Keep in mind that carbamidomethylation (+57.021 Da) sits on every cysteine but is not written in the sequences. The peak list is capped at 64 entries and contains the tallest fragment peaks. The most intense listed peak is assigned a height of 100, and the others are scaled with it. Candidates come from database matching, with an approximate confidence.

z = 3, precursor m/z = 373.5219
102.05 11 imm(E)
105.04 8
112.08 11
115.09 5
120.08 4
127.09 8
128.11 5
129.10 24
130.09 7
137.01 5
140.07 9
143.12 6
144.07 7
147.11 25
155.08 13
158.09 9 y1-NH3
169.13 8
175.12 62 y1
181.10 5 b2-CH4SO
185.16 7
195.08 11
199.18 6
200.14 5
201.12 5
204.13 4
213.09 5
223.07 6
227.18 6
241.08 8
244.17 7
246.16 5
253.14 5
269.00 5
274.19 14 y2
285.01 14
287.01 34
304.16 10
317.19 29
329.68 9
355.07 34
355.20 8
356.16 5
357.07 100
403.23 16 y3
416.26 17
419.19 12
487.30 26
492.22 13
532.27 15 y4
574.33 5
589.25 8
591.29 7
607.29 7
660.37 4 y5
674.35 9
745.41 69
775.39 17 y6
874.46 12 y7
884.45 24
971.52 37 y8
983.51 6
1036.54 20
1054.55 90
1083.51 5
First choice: M(ox)PVDKEEVR
Chance of being right: 99%
Modifications: oxidation on M1
Formula: C46H79N13O17S
Theoretical neutral mass: 1117.5438 Da
Precursor error: +0.1 ppm
Bond coverage: 8 of 8
Residues the ladder does not order: none

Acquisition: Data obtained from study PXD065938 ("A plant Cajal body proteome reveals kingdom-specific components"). In terms of species, the sample is from Nicotiana benthamiana. The study isolates plant Cajal bodies from Nicotiana benthamiana leaves by fluorescence-activated nuclei and particle sorting of coilin-GFP-labelled particles and profiles them by label-free proteomics against nuclear input and negative-control samples. TurboID proximity labelling with Cajal body proteins as baits, against free TurboID, complements the isolated proteome. The deposited runs are search-engine peak list partitions, each pooling spectra from all samples of one experiment. The protein sample was treated with trypsin for digestion. The software merged each recognised isotope cluster into one peak at charge 1.